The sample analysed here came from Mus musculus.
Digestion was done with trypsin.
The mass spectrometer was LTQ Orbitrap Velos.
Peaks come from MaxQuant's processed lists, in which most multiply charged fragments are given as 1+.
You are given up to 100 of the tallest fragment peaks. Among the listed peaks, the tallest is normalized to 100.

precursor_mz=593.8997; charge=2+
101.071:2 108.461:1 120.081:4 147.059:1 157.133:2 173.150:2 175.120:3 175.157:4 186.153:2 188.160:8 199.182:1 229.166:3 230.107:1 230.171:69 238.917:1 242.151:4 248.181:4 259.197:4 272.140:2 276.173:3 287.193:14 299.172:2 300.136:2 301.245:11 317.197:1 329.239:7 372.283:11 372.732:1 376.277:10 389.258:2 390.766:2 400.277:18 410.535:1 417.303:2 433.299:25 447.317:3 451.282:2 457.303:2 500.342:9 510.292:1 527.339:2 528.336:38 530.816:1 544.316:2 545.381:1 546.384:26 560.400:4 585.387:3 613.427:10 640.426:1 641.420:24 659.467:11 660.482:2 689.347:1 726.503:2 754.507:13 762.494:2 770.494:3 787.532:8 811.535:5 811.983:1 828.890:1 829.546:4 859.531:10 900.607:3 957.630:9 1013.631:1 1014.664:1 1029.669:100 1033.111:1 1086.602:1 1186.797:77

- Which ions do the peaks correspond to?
  376.277 [y1 +K[+229.1629]] | 433.299 [y2 +G] | 546.384 [y3 +L] | 659.467 [y4 +I] | 787.532 [y5 +Q] | 900.607 [y6 +L] | 287.193 [b1 +[+229.1629]-G] | 400.277 [b2 +L] | 528.336 [b3 +Q] | 641.420 [b4 +I] | 754.507 [b5 +L] | 770.494 [y5-NH3] | 259.197 [a1] | 372.283 [a2] | 500.342 [a3] | 613.427 [a4] | 585.387 [parent-NH3 2+] | 1186.797 [parent] | 101.071 [imm(Q)] | 230.171 [intact tag]

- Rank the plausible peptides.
  1) [+229.1629]-GLQILGK[+229.1629], probability 99%

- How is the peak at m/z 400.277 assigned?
  m/z 400.277 is assigned as b2, that is, the first 2 residues (GL), charge 1+.

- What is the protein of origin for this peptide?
  Potassium voltage-gated channel subfamily A member 6 (Kcna6, Q61923), residues 361 to 367; it is shared, with other genes numbering 1.